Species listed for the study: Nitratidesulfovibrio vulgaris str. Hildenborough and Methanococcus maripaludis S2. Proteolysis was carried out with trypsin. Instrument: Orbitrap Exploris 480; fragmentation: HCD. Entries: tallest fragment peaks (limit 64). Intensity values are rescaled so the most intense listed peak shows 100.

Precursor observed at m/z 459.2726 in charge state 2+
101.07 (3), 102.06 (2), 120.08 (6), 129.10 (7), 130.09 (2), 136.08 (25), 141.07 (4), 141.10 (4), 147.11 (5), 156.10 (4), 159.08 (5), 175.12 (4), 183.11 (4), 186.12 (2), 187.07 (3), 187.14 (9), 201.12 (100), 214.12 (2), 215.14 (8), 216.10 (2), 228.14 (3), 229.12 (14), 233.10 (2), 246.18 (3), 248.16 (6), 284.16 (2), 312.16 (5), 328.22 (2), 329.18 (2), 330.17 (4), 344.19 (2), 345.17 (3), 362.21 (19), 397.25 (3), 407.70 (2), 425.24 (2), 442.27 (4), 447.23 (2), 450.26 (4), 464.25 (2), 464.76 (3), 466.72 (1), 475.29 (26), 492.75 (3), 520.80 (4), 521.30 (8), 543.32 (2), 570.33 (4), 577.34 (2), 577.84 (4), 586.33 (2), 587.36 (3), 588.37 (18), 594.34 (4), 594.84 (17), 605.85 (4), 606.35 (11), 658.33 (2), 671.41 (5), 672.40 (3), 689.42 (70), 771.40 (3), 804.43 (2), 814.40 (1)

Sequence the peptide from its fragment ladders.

Precursor (2+) at m/z 459.2726: neutral mass 916.531 Da.

With water plus a proton (19.018) as the starting point, the y ladder from the C-terminus reads:
y1 147.11: +128.09 = K
y2 248.16: +101.05 = T
y3 362.21: +114.05 = N
y4 475.29: +113.08 = L/I
y5 588.37: +113.08 = L/I
y6 689.42: +101.05 = T
What remains between the final y ion and the whole peptide (MH+)? 228.12 = a gap, perhaps D + L/I, or E + V

Series: b; read from: N-terminus; start: a proton (1.007):
b2 229.12: +228.11 = a gap, perhaps D + L/I, or E + V, or M + P
b3 330.17: +101.05 = T

Together the steps give <gap 228.11>TLLNTK, with each open stretch written as its mass. L stands for leucine or isoleucine, which have the same mass.

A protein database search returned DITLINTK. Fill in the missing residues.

- DI: calculated 228.111, observed 228.11
Peptide mass: 916.523 Da (calculated).

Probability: 0.99
Peak labels: y1-H2O 129.10; y1-NH3 130.09; y1 147.11; internal IT-CO 187.14; a2 201.12; internal IT 215.14; internal NT 216.10; internal IN 228.14; b2 229.12; y2 248.16; b3-H2O 312.16; internal ITL 328.22; internal INT 329.18; b3 330.17; y3-H2O 344.19; y3-NH3 345.17; y3 362.21; b4-H2O 425.24; internal TLIN 442.27; p-H2O(2+) 450.26; y4 475.29; y5 588.37; y6-H2O 671.41; y6 689.42